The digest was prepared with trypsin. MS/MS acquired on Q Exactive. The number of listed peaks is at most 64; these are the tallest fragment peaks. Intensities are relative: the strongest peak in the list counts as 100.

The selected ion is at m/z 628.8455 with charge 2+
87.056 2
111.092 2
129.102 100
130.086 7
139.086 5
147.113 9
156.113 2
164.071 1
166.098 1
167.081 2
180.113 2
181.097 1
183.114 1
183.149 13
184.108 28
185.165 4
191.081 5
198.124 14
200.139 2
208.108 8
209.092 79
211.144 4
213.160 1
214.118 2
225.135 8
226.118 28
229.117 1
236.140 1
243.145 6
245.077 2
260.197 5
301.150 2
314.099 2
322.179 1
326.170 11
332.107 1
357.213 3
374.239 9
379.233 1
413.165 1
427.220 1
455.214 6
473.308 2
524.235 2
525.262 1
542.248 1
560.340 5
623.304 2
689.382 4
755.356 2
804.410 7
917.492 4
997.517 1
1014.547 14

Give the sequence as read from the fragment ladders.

The precursor ion at m/z 628.8455 carries charge 2+, so its neutral mass is 1255.676 Da.

y ions in order from the C-terminus, measured from water plus a proton (19.018):
y1 147.113: +128.095 = K
y2 260.197: +113.084 = L/I
y3 374.239: +114.042 = N
y4 473.308: +99.069 = V
y5 560.340: +87.032 = S
y6 689.382: +129.042 = E
y7 804.410: +115.028 = D
y8 917.492: +113.082 = L/I
y9 1014.547: +97.055 = P
Going from the last y ion to the whole peptide (MH+): 242.14 = a gap that may be E + L/I, or K + N (this step gives no order)

Result: [gap 242.14]PLDESVNLK, incomplete where a mass is shown. Read L as L or I.

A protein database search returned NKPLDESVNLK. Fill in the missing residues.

NK weighs 242.138, for the gap of 242.14.
Calculated mass 1255.677 Da; observed 1255.676 Da.

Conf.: firm, 99%
Peak assignments: 147.113: y1, 260.197: y2, 374.239: y3, 473.308: y4, 560.340: y5, 689.382: y6, 804.410: y7, 917.492: y8, 1014.547: y9, 243.145: b2, 129.102: y1-H2O, 130.086: y1-NH3, 357.213: y3-NH3, 997.517: y9-NH3, 225.135: b2-H2O, 226.118: b2-NH3, 87.056: a1, 301.150: int(SVN), 314.099: int(DES-H2O), 326.170: int(PLD), 332.107: int(DES), 455.214: int(PLDE), 542.248: int(PLDES)